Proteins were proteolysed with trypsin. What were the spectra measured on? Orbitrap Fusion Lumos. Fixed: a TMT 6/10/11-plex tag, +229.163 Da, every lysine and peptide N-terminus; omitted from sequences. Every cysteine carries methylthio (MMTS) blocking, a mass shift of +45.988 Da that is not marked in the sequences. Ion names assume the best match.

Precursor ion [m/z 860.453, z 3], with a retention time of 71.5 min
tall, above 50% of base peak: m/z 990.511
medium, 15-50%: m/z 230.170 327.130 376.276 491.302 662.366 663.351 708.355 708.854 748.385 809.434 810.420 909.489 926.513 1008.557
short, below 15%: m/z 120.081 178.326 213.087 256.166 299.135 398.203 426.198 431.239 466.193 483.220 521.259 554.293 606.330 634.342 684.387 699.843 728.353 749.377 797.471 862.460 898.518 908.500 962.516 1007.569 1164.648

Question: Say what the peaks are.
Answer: 376.28 (y(1) +K); 491.30 (y(2) +D); 606.33 (y(3) +N(deam)); 663.35 (y(4) +G); 810.42 (y(5) +F); 909.49 (y(6) +V); 1008.56 (y(7) +V); 1164.65 (y(9) +GV); 521.26 (b(3) +GM(ox)S); 634.34 (b(4) +L); 748.39 (b(5) +N); 990.51 (b(7) +LE); 684.39 (b(5)-CH4SO); 797.47 (b(6)-CH4SO); 926.51 (b(7)-CH4SO); 962.52 (a(7)); 213.09 (internal-PD); 256.17 (internal-VGV); 327.13 (internal-PDN); 426.20 (internal-PDNV); 483.22 (internal-PDNVG); 120.08 (Imm-F); 230.17 (tag ion)

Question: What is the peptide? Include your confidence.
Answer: GM(ox)SLNLEPDNVGVVVFGN(deam)DK [99%]

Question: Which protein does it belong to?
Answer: ATP synthase F(1) complex subunit alpha, mitochondrial (Atp5f1a, Q03265), residues 104 to 123.